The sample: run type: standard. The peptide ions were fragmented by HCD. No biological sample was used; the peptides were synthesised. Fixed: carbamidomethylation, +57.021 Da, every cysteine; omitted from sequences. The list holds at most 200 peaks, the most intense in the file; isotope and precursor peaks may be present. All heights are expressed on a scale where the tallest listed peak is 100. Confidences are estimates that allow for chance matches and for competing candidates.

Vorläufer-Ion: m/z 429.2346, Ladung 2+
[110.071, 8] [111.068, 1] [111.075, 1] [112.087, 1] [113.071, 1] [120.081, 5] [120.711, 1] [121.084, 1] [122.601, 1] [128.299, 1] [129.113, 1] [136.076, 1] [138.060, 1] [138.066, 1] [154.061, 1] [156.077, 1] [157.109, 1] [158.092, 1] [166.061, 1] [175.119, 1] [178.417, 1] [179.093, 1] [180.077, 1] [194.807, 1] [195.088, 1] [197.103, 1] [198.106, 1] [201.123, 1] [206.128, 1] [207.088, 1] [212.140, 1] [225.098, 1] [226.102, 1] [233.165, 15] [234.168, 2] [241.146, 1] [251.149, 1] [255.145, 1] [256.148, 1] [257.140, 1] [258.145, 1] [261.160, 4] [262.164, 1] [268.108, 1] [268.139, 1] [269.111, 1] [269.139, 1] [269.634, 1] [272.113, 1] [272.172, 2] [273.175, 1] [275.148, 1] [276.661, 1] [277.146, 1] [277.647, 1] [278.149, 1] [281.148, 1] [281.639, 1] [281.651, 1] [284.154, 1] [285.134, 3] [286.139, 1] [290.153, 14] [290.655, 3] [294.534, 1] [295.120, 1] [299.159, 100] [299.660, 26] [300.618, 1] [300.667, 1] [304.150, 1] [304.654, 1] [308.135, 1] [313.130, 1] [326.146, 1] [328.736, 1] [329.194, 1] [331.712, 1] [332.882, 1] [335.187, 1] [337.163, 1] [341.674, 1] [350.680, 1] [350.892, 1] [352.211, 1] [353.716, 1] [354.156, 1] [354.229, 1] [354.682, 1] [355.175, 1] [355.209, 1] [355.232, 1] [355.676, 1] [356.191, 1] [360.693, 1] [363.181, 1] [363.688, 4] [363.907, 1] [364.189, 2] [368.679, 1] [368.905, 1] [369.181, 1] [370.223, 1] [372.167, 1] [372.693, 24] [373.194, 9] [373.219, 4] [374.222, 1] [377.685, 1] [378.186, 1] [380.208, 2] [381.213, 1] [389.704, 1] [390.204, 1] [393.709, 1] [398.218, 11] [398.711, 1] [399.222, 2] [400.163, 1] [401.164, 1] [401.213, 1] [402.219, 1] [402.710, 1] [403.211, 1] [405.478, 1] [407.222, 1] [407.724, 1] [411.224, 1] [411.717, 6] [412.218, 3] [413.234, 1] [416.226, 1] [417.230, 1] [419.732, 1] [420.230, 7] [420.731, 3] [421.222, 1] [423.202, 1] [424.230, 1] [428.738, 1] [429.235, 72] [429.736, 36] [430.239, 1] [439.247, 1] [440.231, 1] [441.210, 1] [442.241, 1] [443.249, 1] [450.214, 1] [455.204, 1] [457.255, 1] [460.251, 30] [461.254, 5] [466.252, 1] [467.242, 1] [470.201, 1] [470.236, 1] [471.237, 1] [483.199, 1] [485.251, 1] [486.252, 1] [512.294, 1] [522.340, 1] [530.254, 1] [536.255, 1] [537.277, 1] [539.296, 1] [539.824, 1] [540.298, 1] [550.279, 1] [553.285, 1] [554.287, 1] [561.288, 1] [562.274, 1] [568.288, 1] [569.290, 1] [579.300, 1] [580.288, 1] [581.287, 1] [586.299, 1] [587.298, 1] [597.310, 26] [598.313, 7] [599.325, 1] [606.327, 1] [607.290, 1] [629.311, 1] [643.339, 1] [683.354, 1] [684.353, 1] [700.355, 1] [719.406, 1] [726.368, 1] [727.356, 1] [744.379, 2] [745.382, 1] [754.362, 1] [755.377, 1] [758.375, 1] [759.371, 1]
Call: LFHSTPR
Confidence in the match: 99%
Close rivals: n/a
Elemental formula: C39H60N12O10 | Calculated mass: 856.4555 Da | Bonds covered: 6 of 6 | Observed mass: 856.455 Da | Residues whose order the peaks leave open: none
Assignments: y5^2 = 299.159; parent^2 = 429.235; parent^2 13C = 429.736; y4 = 460.251; y5^2 13C = 299.660; y5 = 597.310; y6^2 = 372.693; a2 = 233.165; y5-18^2 = 290.153; b3 = 398.218; y6^2 13C = 373.194; imm. H = 110.071; parent-18^2 = 420.230; y5 13C = 598.313; y4 13C = 461.254; imm. F = 120.081; y3 = 373.219; b2 = 261.160; y6-18^2 = 363.688; parent-18^2 13C = 420.731; y5-18^2 13C = 290.655; internal FH = 285.134; y6 = 744.379; b3 13C = 399.222; b3-18 = 380.208; y2 = 272.172; a2 13C = 234.168; y6-18^2 13C = 364.189; y4-18 = 442.241; internal HS = 225.098; y5-18 = 579.300; b4 = 485.251; y6 13C = 745.382; y2-17 = 255.145; y1 = 175.119; b5-18 = 568.288; y3 13C = 374.222; b2 13C = 262.164; b3-18 13C = 381.213; internal FH-28 = 257.140; internal STP = 286.139; y5-17 = 580.288; imm. H 13C = 111.075; internal FHS = 372.167; b5 = 586.299; b4 13C = 486.252; imm. F 13C = 121.084; internal HST = 326.146; y4-18 13C = 443.249; internal HST-18 = 308.135; imm. R-17 = 112.087; a3 = 370.223; a4 = 457.255; y1-17 = 158.092; y3-18 = 355.209; b4-18 = 467.242; internal HS-18 = 207.088; b5-18 13C = 569.290; y2 13C = 273.175; internal HS-28 = 197.103; internal FH-28 13C = 258.145; b5 13C = 587.298; internal FHS-18 = 354.156; internal HS 13C = 226.102; parent^2 13C2 = 430.239; y3-17 = 356.191; y5-17 13C = 581.287; y6-18 = 726.368; internal HSTP = 423.202; y1-18 = 157.109; b6 = 683.354; y2-17 13C = 256.148; y6-17 = 727.356; imm. R = 129.113